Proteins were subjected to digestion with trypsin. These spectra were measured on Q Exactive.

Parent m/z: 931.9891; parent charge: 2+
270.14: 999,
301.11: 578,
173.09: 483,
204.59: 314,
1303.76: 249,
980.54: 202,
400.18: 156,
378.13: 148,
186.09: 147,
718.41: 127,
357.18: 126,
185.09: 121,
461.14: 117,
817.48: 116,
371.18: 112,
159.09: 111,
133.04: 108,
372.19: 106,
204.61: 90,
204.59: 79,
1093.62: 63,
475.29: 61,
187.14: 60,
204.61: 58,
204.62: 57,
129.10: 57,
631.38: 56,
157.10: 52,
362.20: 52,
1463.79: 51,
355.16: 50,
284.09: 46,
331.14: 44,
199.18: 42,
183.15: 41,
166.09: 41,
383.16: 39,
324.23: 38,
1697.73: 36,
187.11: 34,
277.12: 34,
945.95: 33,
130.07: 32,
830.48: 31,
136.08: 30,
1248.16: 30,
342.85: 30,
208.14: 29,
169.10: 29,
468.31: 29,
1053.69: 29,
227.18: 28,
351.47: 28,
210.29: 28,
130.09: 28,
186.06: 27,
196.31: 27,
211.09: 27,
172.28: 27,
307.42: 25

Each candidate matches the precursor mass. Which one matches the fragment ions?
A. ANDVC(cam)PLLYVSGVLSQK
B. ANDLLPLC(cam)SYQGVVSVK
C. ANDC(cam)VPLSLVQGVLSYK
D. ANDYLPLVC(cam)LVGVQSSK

A, namely ANDVC(cam)PLLYVSGVLSQK. Matched b and y ions by option: 12 for A, 2 for B, 5 for C and 3 for D.

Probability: 99%
Annotated peaks:
| m/z | ion |
|---|---|
| 129.10 | y1-H2O |
| 130.09 | y1-NH3 |
| 133.04 | immonium C(cam) |
| 136.08 | immonium Y |
| 186.09 | b2 |
| 284.09 | b3-NH3 |
| 301.11 | b3 |
| 324.23 | internal PLL |
| 362.20 | y3 |
| 371.18 | internal C(cam)PL |
| 372.19 | a4 |
| 383.16 | b4-NH3 |
| 400.18 | b4 |
| 475.29 | y4 |
| 631.38 | y6 |
| 718.41 | y7 |
| 817.48 | y8 |
| 980.54 | y9 |
| 1093.62 | y10 |
| 1303.76 | y12 |
| 1463.79 | y13 |